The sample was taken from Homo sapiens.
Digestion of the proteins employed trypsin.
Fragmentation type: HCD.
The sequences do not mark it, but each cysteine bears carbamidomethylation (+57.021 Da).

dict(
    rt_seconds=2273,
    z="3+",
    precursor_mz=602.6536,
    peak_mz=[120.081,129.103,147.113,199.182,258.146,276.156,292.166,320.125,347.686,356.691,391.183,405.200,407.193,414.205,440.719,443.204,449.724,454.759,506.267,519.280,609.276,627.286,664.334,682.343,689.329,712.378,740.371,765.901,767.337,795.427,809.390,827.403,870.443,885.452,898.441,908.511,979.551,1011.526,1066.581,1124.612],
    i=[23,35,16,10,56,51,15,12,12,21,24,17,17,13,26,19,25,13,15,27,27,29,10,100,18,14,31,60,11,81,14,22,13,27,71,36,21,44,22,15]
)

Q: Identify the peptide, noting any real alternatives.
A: GGGRDPSLSALIYKDEK (confidence 99%)

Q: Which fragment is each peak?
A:
- y1, 147.113
- y2, 276.156
- y3, 391.183
- y4, 519.280
- y5, 682.343
- y6, 795.427
- y7, 908.511
- y7++, 454.759
- y8, 979.551
- y9, 1066.581
- b5, 443.204
- b7, 627.286
- b8, 740.371
- b9, 827.403
- b9++, 414.205
- b10, 898.441
- b10++, 449.724
- b11, 1011.526
- b11++, 506.267
- b12, 1124.612
- b15++, 765.901
- y1-H2O, 129.103
- y2-H2O, 258.146
- y5-H2O, 664.334
- b7-H2O, 609.276
- b9-H2O, 809.390
- b9-H2O++, 405.200
- b10-H2O++, 440.719
- a8, 712.378
- a10, 870.443
- int(YK), 292.166
- int(YKD), 407.193

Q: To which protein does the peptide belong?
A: Ornithine decarboxylase antizyme 2 (OAZ2, O95190), residues 46 to 62.